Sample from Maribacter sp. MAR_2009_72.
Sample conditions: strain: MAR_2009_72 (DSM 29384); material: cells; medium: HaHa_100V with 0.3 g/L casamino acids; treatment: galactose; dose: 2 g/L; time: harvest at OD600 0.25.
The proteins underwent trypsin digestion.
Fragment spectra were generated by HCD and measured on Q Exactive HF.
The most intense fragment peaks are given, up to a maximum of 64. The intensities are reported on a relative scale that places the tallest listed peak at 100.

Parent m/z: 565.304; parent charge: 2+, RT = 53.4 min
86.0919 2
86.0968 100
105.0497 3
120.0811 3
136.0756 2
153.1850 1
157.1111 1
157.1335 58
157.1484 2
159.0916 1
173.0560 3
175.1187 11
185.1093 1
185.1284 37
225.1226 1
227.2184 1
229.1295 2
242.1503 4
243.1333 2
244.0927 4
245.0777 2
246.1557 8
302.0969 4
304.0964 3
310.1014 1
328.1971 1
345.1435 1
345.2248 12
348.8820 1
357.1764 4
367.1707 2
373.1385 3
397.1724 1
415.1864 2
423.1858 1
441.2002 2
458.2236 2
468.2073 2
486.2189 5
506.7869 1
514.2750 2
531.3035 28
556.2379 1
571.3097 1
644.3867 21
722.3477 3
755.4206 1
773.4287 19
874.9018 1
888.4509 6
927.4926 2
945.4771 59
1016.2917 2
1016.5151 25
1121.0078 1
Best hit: LAGDELWVAR 0.99
Modifications: none; Calculated mass: 1128.5928 Da; Matched intensity: 90%; Cleavages seen: 9 of 9; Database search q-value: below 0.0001; Stretches of unproven order: none
Annotated peaks:
m/z 86.0968: L/I immonium
m/z 945.4771: y8+
m/z 157.1335: a2+
m/z 185.1284: b2+
m/z 531.3035: y4+
m/z 1016.5151: y9+
m/z 644.3867: y5+
m/z 773.4287: y6+
m/z 345.2248: y3+
m/z 175.1187: y1+
m/z 246.1557: y2+
m/z 888.4509: y7+
m/z 486.2189: b5+
m/z 244.0927: int(AGD)
m/z 242.1503: b3+
m/z 302.0969: int(GDE)
m/z 357.1764: b4+
m/z 173.0560: int(GD)
m/z 229.1295: y2-NH3+
m/z 458.2236: a5+
m/z 243.1333: int(EL)
m/z 245.0777: int(DE)
m/z 468.2073: b5-H2O+
m/z 514.2750: y4-NH3+
m/z 755.4206: y6-H2O+
m/z 225.1226: int(EL-H2O)
m/z 328.1971: y3-NH3+
m/z 159.0916: W immonium